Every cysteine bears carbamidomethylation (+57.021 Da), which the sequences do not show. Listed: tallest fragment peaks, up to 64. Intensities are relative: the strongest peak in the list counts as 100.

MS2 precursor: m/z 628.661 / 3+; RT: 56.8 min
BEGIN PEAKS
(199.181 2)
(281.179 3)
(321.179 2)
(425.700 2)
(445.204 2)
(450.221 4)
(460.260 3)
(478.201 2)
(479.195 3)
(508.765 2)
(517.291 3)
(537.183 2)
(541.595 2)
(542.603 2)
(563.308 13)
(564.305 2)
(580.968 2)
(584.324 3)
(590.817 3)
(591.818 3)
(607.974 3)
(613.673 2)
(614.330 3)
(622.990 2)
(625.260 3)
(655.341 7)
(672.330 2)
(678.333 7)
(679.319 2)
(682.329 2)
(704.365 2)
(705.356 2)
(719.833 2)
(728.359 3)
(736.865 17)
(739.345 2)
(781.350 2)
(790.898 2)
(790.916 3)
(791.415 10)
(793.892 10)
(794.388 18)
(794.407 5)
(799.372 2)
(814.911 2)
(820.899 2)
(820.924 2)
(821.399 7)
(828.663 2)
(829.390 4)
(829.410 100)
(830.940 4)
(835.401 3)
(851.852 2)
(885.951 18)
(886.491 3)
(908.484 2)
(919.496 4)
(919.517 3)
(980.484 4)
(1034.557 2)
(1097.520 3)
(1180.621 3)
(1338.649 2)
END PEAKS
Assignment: LIANYEFNKLDLESSK
Certainty: 65%
Runners-up: LIANYEFNKLDIESSK [35%]
Labelled peaks (first sequence): 199.181 -> a2; 321.179 -> y3; 450.221 -> y4; 460.260 -> y8++; 508.765 -> y9-NH3++; 563.308 -> y5; 590.817 -> y10++; 622.990 -> prec-NH3+++; 655.341 -> y11++; 678.333 -> y6; 704.365 -> b6; 728.359 -> y12-NH3++; 736.865 -> y12++; 791.415 -> y7; 793.892 -> y13++; 820.899 -> y14-NH3++; 829.410 -> y14++; 885.951 -> y15++; 919.517 -> y8; 1180.621 -> y10

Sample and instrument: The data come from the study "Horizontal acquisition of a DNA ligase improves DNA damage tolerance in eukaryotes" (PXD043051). Taxon: Adineta vaga. Conditions of this sample: material: whole animal soluble protein extract. Protein digestion was performed with trypsin. Analysis was carried out on timsTOF Pro.